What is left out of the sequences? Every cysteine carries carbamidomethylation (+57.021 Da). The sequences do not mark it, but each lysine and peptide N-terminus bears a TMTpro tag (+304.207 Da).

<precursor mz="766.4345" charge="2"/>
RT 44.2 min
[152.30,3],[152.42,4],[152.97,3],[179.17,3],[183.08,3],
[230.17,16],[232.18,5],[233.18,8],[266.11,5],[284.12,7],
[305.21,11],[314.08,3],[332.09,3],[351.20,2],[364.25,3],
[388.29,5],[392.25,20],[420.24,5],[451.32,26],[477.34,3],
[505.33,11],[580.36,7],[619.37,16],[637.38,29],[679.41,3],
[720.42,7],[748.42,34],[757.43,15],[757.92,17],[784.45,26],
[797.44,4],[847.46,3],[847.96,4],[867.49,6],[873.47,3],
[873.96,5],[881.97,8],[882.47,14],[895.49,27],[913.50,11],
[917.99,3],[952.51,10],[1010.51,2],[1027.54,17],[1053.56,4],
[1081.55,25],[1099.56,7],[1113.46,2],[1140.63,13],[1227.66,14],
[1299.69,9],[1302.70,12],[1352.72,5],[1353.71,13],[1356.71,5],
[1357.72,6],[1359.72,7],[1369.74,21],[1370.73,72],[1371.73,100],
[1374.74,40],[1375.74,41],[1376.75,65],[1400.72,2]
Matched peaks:
- y1 +K, 451.32
- y2 +E, 580.36
- y3 +G, 637.38
- y4 +F, 784.45
- y5 +E, 913.50
- y6 +N, 1027.54
- y7 +L, 1140.63
- b1 +S, 392.25
- b2 +L, 505.33
- b3 +N, 619.37
- b4 +E, 748.42
- b5 +F, 895.49
- b6 +G, 952.51
- b7 +E, 1081.55
- y6-17, 1010.51
- a1, 364.25
- a2, 477.34
- a4, 720.42
- a5, 867.49
- a7, 1053.56
- precursor-18^2, 757.43
- precursor-17^2, 757.92
- tag ion, 305.21
Assignment: SLNEFGEK [high]
Modified residues: only the fixed ones
Chemical formula: C56[13C]14H112N12[15N]4O21
Calculated monoisotopic mass: 1530.8539 Da
Matched intensity: 39%
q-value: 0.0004
Source protein: Threonine--tRNA ligase 1, cytoplasmic (Tars1, Q9D0R2)
Peptide ends: one end was not made by the enzyme
Residues the ladder does not order: none

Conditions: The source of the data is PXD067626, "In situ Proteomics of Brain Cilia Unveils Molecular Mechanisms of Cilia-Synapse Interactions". Organism of origin: Mus musculus. Proteolytic enzyme: trypsin. Spectra were acquired by HCD fragmentation.